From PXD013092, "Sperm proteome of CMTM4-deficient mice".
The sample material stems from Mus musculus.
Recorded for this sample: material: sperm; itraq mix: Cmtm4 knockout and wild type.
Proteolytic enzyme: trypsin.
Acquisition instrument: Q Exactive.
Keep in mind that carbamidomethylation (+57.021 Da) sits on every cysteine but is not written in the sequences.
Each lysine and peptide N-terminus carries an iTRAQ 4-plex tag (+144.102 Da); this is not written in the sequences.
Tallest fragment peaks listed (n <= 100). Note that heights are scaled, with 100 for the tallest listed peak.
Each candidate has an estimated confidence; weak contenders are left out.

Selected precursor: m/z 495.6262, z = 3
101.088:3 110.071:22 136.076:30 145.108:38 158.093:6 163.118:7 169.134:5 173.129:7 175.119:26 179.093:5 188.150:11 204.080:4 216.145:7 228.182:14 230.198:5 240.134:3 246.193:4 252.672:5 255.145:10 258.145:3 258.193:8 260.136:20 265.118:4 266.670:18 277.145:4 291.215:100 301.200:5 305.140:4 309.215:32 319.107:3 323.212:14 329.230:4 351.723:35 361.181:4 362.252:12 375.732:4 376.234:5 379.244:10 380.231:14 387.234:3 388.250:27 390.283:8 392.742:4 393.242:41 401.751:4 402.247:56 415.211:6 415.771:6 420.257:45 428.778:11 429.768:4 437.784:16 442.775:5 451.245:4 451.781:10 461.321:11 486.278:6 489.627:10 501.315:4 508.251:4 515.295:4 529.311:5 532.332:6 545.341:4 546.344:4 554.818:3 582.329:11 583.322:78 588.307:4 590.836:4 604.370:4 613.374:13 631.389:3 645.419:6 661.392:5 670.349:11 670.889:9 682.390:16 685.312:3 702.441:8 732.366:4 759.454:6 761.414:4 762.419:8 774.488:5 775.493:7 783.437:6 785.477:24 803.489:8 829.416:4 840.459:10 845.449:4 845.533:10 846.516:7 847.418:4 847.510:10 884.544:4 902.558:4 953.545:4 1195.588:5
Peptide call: DKLGTVYEK - almost certain
Modified residues: only the fixed ones
Mass error: -3.0 ppm
Explained intensity: 55%
Bonds covered: 8 of 8
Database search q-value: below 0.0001
Species: Mus musculus
Order not fixed by the main ion series: none
Annotation: 136.076 [imm Y]; 145.108 [whole tag]; 240.134 [internal GTV-18]; 258.145 [internal GTV]; 260.136 [b1]; 266.670 [b2(2+)]; 291.215 [y1]; 323.212 [b3(2+)]; 351.723 [b4(2+)]; 393.242 [b5-18(2+)]; 402.247 [b5(2+)]; 420.257 [y2]; 442.775 [b6-18(2+)]; 451.781 [b6(2+)]; 489.627 [parent-18(3+)]; 532.332 [b2]; 583.322 [y3]; 604.370 [y8-18(2+)]; 613.374 [y8(2+)]; 645.419 [b3]; 682.390 [y4]; 702.441 [b4]; 775.493 [a5]; 783.437 [y5]; 785.477 [b5-18]; 803.489 [b5]; 840.459 [y6]; 884.544 [b6-18]; 902.558 [b6]; 953.545 [y7]